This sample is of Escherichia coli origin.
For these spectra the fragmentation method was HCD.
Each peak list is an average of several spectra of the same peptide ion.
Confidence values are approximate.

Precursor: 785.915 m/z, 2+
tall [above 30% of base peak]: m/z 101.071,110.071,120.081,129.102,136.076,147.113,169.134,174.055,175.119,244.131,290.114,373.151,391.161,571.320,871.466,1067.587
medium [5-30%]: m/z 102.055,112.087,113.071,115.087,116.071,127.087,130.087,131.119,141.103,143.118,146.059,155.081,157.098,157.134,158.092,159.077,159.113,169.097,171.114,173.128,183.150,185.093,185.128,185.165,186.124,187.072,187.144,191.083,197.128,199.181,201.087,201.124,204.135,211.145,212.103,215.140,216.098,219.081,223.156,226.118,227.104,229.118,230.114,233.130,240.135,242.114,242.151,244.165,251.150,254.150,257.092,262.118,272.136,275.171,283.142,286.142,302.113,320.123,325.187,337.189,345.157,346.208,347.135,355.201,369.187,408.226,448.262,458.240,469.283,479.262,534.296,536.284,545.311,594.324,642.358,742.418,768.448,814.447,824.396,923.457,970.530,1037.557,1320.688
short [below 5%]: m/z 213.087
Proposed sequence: AW[Dioxidation]TIPVGATAPQAAGK [99%]
PTMs: dioxidation on W2 | Molecular formula: C70H111N19O22 | Intensity explained: 43% | Cleavages seen: 12 of 15 | Species: Escherichia coli | Residues the ladder does not order: A1-W2, A8-T9, P11-Q12
Explained peaks:
mz,ion
101.071,imm Q
129.102,y1-H2O+
130.087,y1-NH3+
147.113,y1+
186.124,y2-H2O+
204.135,y2+
212.103,internal-GAT-H2O
226.118,internal-ATA-H2O
230.114,internal-GAT
244.131,internal-ATA
254.150,internal-PVG
262.118,a2+
275.171,y3+
290.114,b2+
325.187,internal-PVGA
346.208,y4+
373.151,b3-H2O+
391.161,b3+
534.296,y12++
571.320,y6+
642.358,y7+
814.447,y9+
871.466,y10+
970.530,y11+
1067.587,y12+